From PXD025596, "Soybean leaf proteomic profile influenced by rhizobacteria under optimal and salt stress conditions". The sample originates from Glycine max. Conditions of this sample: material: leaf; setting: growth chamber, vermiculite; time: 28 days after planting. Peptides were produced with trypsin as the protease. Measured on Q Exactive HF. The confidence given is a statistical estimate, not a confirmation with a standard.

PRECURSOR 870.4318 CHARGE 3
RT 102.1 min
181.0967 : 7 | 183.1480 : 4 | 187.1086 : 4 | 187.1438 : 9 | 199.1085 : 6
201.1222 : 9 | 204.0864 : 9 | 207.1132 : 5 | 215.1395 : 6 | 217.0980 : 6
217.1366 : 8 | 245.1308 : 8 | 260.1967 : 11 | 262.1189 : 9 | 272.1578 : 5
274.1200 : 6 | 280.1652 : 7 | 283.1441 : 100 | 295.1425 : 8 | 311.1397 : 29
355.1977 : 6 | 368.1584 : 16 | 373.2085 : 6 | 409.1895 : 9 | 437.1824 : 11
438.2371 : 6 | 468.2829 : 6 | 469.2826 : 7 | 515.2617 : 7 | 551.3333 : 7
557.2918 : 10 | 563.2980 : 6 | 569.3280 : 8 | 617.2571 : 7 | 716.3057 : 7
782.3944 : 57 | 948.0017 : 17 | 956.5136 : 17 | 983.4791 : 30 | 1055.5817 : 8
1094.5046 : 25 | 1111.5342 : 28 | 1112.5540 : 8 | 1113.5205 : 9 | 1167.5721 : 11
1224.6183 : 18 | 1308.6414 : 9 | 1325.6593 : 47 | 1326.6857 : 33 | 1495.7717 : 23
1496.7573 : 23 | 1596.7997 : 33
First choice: FYGSFNPTVTGITIQNSPQC(cam)HLK 99%
Modifications: carbamidomethylation on C20 | Formula: C117H177N31O35S | Precursor error: -0.3 ppm | Matched intensity: 68% | Backbone bonds with an ion: 12 of 22 | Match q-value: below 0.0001 | Precursor neutral mass: 2608.274 Da | Stretches of unproven order: F1-Y2, S4-N6, P7-V9, G11-I12, N16-S17, P18-Q19, C20-H21, L22-K23
Explained peaks:
m/z 283.1441: a2
m/z 782.3944: y6
m/z 1325.6593: y11
m/z 1596.7997: y14
m/z 983.4791: y8
m/z 311.1397: b2
m/z 1111.5342: y9
m/z 1094.5046: y9-NH3
m/z 1495.7717: y13
m/z 1224.6183: y10
m/z 368.1584: b3
m/z 437.1824: b4-H2O
m/z 260.1967: y2
m/z 557.2918: y4
m/z 262.1189: internal-FN
m/z 1308.6414: y11-NH3
m/z 201.1222: internal-TV
m/z 187.1438: internal-IT-CO
m/z 1112.5540: y20-H2O^2+
m/z 569.3280: internal-PTVTGI
m/z 181.0967: internal-PT-H2O
m/z 716.3057: b6
m/z 199.1085: internal-PT
m/z 215.1395: internal-IT
m/z 373.2085: internal-TGIT